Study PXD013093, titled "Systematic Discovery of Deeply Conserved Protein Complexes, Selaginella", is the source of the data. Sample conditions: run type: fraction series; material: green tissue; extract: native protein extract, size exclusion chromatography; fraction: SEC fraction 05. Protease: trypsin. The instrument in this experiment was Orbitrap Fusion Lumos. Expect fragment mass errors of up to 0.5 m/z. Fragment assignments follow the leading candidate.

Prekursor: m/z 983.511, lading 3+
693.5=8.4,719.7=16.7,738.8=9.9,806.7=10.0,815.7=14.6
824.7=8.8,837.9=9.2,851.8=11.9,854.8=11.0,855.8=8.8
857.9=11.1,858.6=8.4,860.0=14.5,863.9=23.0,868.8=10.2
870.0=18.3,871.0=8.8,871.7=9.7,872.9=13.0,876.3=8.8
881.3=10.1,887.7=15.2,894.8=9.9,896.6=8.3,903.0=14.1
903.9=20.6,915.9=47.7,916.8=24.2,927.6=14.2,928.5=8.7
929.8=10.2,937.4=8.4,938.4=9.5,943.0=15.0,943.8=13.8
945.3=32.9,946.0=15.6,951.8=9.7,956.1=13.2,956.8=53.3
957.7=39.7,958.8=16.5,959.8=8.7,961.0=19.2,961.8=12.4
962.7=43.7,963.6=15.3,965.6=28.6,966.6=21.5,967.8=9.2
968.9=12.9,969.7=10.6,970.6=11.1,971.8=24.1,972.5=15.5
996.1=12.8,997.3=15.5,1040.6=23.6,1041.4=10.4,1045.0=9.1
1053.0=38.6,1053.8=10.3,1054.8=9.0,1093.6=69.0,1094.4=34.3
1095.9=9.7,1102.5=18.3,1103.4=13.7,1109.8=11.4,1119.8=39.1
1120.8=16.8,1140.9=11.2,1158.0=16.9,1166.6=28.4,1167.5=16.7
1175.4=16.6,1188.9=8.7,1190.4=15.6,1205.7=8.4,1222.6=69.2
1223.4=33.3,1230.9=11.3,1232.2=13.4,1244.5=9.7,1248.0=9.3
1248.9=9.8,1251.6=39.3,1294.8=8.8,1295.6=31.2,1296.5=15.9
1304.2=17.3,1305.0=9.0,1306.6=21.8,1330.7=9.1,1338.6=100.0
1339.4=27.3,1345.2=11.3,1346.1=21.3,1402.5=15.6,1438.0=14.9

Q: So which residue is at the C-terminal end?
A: Residue: lysine (K).

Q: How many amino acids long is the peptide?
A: Its length is 27 residues.

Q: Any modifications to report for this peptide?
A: No.

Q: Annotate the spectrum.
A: 806.7 y14 2+; 915.9 b17 2+; 927.6 y16 2+; 945.3 y26 3+; 956.8 y9; 957.7 y9 13C; 996.1 y17 2+; 997.3 b18 2+; 1053.0 y18 2+; 1119.8 y10; 1120.8 y10 13C; 1222.6 y21 2+; 1251.6 y22 2+; 1294.8 y23 2+; 1295.6 b24 2+; 1345.2 b25 2+

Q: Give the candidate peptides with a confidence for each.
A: DSSASGLQVIHIENLHQYPGSDLQVLK 0.99

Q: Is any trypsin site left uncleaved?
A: Zero missed sites.

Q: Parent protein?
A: HECT-type E3 ubiquitin transferase (UPL1-1, D8T159), residues 206 to 232; the same sequence is also encoded elsewhere (other genes: 1).

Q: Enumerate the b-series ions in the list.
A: b17, b18, b24 and b25.

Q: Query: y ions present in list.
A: y9, y10, y14, y16, y17, y18, y21, y22, y23 and y26.